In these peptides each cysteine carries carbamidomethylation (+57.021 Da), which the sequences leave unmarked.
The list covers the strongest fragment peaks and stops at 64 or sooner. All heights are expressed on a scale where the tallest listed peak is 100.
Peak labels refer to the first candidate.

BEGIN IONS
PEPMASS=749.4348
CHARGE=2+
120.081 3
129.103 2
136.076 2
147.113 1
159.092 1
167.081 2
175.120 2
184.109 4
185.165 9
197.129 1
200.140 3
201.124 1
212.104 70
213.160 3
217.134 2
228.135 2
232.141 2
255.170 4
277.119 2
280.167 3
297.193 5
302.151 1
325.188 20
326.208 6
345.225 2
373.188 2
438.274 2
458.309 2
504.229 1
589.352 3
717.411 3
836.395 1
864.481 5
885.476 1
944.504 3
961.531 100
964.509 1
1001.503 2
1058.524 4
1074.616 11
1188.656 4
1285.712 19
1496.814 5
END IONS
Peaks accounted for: none
Peptide call: no confident match
Neutral mass: 1496.855 Da

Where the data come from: Species: Sordaria macrospora. Mycelium ground in liquid nitrogen, lysed, SDS-denatured; biotinylated proteins enriched on Strep-Tactin Sepharose, short SDS-PAGE, in-gel trypsin digest, C18 StageTips; nanoLC C18 50 cm, Q Exactive HF, HCD, label-free quantification (MaxQuant). The digesting enzyme was trypsin. These spectra were measured on Q Exactive HF. Multiply charged fragments may be listed at their singly charged m/z, since the data were charge-deconvoluted.